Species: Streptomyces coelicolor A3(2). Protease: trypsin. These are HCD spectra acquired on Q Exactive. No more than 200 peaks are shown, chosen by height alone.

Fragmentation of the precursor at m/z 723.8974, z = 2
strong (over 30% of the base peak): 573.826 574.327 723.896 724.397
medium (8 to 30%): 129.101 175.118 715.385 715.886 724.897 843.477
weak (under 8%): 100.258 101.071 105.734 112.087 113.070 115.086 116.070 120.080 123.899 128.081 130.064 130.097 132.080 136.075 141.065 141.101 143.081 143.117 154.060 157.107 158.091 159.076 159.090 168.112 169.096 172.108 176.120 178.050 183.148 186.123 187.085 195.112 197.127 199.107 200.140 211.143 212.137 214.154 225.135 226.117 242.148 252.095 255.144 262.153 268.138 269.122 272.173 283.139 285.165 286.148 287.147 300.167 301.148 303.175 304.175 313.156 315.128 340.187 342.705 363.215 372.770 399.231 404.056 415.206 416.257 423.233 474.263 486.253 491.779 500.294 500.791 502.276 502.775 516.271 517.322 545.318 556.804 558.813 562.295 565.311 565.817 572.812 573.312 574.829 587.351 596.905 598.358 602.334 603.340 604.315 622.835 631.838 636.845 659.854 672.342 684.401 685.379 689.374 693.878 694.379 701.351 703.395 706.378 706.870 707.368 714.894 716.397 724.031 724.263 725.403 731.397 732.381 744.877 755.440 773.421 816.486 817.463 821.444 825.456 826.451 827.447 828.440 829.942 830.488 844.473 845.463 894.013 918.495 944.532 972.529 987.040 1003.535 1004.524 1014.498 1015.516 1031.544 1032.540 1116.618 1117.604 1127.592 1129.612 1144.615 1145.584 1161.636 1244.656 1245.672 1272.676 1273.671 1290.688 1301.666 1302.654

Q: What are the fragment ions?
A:
101.07: Q immonium
112.09: R-NH3 immonium
120.08: F immonium
157.11: y1-H2O
158.09: y1-NH3
159.09: W immonium
168.11: b2-H2O
169.10: b2-NH3
175.12: y1
176.12: y1 isotope
186.12: b2
214.15: internal QL-CO
242.15: internal QL
272.17: internal LW-CO
283.14: b3-H2O
285.17: y2-H2O
286.15: y2-NH3
300.17: internal LW
301.15: b3
303.18: y2
304.18: internal FR
399.23: y3-NH3
416.26: y3
423.23: b7++
491.78: y7-NH3++
500.29: y7++
500.79: y7++ isotope
516.27: b8++
545.32: internal FRQL
565.31: y8-NH3++
565.82: y8-NH3++ isotope
572.81: b9++
573.31: b9++ isotope
573.83: y8++
574.33: y8++ isotope
574.83: y8++ 2nd isotope
602.33: y4
603.34: y4 isotope
604.32: b5
622.84: y9-NH3++
636.85: b10++
659.85: y10++
714.89: parent-H2O++
715.39: parent-NH3++
715.89: parent-NH3++ isotope
723.90: parent++
724.40: parent++ isotope
724.90: parent++ 2nd isotope
725.40: parent++ 3rd isotope
732.38: b6
817.46: a7
826.45: y6-NH3
827.45: y6-NH3 isotope
828.44: b7-NH3
843.48: y6
845.46: b7
1003.54: a8
1014.50: b8-NH3
1031.54: b8
1032.54: b8 isotope
1116.62: a9
1127.59: b9-NH3
1129.61: y8-NH3
1144.62: b9
1244.66: y9-NH3
1272.68: b10
1273.67: b10 isotope
1301.67: y10-NH3

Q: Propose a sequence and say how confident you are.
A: KGDFRQLWIQR
Est. probability: 99%

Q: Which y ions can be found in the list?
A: y1, y2, y3, y4, y6, y7, y8 and y10.